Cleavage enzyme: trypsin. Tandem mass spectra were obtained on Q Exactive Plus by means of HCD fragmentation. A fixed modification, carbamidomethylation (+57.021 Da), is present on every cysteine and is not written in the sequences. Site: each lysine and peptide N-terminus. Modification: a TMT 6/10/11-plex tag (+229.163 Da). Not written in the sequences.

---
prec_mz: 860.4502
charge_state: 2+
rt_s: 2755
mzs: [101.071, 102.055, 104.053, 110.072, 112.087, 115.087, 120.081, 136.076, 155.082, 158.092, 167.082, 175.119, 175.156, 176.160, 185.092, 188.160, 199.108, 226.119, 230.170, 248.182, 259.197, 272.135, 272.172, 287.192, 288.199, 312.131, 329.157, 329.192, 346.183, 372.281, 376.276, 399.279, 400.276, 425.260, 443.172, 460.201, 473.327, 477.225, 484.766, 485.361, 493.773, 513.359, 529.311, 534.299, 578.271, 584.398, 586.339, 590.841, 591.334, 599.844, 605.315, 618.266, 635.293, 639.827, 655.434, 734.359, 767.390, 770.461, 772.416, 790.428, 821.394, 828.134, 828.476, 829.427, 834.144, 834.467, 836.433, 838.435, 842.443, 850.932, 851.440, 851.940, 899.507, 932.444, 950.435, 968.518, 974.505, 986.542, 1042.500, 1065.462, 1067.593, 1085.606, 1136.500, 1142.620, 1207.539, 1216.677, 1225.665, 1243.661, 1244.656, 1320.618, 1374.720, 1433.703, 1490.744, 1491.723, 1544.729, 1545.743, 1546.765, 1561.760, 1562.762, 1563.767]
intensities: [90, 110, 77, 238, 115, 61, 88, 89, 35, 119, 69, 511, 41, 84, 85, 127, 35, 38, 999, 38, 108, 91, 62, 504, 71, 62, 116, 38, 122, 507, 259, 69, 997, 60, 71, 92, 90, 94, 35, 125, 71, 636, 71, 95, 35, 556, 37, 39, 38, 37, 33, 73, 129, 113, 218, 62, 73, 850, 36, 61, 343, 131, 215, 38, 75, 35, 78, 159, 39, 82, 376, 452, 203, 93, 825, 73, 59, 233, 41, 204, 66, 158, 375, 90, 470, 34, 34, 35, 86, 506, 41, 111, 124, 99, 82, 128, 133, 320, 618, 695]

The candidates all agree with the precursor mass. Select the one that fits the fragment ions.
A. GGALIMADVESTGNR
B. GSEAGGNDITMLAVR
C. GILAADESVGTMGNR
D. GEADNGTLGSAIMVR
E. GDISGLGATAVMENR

Choice C, GILAADESVGTMGNR.

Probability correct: 99%
Assignments:
m/z 175.119: y1
m/z 346.183: y3
m/z 477.225: y4
m/z 578.271: y5
m/z 635.293: y6
m/z 734.359: y7
m/z 821.394: y8
m/z 950.435: y9
m/z 1065.462: y10
m/z 1136.500: y11
m/z 1207.539: y12
m/z 1320.618: y13
m/z 1433.703: y14
m/z 287.192: b1
m/z 400.276: b2
m/z 513.359: b3
m/z 584.398: b4
m/z 655.434: b5
m/z 770.461: b6
m/z 899.507: b7
m/z 986.542: b8
m/z 1085.606: b9
m/z 1142.620: b10
m/z 1243.661: b11
m/z 1374.720: b12
m/z 158.092: y1-NH3
m/z 272.135: y2-NH3
m/z 329.157: y3-NH3
m/z 460.201: y4-NH3
m/z 618.266: y6-NH3
m/z 968.518: b8-H2O
m/z 1067.593: b9-H2O
m/z 1225.665: b11-H2O
m/z 259.197: a1
m/z 372.281: a2
m/z 485.361: a3
m/z 851.440: precursor-H2O++
m/z 851.940: precursor-NH3++
m/z 102.055: imm. E
m/z 104.053: imm. M
m/z 112.087: imm. R-NH3
m/z 230.170: intact tag